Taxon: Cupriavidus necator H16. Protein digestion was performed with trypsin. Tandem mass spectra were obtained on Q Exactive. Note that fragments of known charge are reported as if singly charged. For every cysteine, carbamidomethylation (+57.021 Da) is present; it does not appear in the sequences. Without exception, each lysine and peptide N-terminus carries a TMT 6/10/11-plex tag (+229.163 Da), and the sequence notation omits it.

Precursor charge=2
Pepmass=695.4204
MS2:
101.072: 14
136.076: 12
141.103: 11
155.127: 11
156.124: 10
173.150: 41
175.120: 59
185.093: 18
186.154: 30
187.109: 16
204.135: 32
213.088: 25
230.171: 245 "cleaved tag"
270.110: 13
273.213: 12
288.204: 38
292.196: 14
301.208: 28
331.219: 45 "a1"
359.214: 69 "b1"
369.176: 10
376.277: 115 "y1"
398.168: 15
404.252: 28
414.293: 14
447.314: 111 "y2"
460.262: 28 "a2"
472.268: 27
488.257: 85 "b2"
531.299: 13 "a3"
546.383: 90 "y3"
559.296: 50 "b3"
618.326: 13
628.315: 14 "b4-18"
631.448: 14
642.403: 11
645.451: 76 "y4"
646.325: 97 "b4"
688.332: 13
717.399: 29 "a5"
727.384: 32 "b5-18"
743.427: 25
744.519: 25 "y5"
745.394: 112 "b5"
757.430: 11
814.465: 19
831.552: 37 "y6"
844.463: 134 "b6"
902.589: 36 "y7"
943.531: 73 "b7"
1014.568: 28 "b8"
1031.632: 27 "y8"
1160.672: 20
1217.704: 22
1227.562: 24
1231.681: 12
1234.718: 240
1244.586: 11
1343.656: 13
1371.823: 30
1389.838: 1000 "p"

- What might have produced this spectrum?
  1. EEASVVVAK, probability 0.99

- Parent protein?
  Chaperonin GroEL (groEL, Q0KDR7), residues 460 to 468.

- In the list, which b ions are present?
  b1, b2, b3, b4, b5, b6, b7 and b8.

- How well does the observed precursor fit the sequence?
  By calculation the m/z is 695.4213, which means an error of -1.3 ppm.